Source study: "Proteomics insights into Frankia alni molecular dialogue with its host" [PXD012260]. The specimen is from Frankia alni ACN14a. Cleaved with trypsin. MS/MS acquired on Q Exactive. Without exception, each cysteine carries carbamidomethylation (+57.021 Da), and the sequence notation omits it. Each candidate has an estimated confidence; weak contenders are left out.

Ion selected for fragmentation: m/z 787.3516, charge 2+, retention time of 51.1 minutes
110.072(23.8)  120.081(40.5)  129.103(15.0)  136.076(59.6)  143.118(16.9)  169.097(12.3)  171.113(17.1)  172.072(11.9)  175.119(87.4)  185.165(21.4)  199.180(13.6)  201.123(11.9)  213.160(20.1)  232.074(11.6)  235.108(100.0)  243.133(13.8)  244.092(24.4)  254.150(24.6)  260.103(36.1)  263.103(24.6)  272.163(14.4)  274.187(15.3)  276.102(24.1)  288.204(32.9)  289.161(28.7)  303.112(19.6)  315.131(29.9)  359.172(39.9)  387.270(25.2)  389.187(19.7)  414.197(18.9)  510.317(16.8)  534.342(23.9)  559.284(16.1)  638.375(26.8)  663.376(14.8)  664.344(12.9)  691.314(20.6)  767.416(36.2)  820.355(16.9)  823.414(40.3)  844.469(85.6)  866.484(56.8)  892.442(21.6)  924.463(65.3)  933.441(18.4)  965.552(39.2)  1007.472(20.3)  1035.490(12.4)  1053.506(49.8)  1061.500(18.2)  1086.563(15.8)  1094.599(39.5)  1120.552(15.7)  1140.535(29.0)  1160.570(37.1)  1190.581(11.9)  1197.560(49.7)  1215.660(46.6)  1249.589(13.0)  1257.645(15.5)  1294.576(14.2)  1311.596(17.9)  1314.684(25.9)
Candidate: DFNGSETCEFVLR - 99%
PTMs: only the fixed ones
Theoretical neutral mass: 1572.6879 Da
Matched intensity: 35%
Bonds covered: 11 of 12
From protein: Serine-threonine protein kinase (AfsK-like) (FRAAL1820, Q0RPR0)
Taxon: Frankia alni
Observed mass: 1572.689 Da
Stretches of unproven order: D1-F2
Matched peaks: y1 = 175.119, y2 = 288.204, y3 = 387.270, y4 = 534.342, y5 = 663.376, y6 = 823.414, y7 = 924.463, y8 = 1053.506, y9 = 1140.535, y10 = 1197.560, y11 = 1311.596, b2 = 263.103, y8-H2O = 1035.490, y11-NH3 = 1294.576, a2 = 235.108, immonium F = 120.081
Likely also present: ASIM(+15.99)QIAADQGYEVVEQHVVR (3+, m/z 787.06): b3 = 272.163, y2 = 274.187, y4 = 510.317, y5 = 638.375, y6 = 767.416, y7 = 866.484, y8 = 965.552, y9 = 1094.599, y11 = 1314.684